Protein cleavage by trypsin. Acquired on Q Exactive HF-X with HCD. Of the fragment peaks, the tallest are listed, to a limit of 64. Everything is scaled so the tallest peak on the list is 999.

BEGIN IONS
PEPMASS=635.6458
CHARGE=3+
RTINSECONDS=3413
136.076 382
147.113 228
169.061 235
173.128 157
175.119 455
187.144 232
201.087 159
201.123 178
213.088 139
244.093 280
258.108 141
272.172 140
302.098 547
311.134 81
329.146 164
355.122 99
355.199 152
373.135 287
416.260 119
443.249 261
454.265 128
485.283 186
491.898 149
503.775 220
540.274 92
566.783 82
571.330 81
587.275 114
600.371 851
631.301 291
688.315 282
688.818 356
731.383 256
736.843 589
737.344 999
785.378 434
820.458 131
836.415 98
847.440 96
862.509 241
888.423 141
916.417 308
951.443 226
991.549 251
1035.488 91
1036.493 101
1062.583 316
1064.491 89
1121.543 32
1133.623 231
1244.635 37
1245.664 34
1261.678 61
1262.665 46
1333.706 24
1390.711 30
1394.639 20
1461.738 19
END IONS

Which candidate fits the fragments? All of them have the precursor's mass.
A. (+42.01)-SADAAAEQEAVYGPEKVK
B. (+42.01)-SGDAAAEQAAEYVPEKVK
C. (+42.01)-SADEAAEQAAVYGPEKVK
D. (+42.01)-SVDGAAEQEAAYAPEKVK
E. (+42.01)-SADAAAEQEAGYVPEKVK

B, that is, (+42.01)-SGDAAAEQAAEYVPEKVK.

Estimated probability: 99%
Peak annotations: 600.371: y5, 302.098: b3, 136.076: Y immonium, 1062.583: y9, 373.135: b4, 244.093: internal GDA, 731.383: y13(2+), 991.549: y8, 862.509: y7, 169.061: b2-H2O, 1133.623: y10, 147.113: y1, 329.146: internal AEQ, 355.199: internal PEK, 258.108: internal DAA, 454.265: internal VPEK, 355.122: b4-H2O, 311.134: internal AEQ-H2O, 1261.678: y11, 1390.711: y12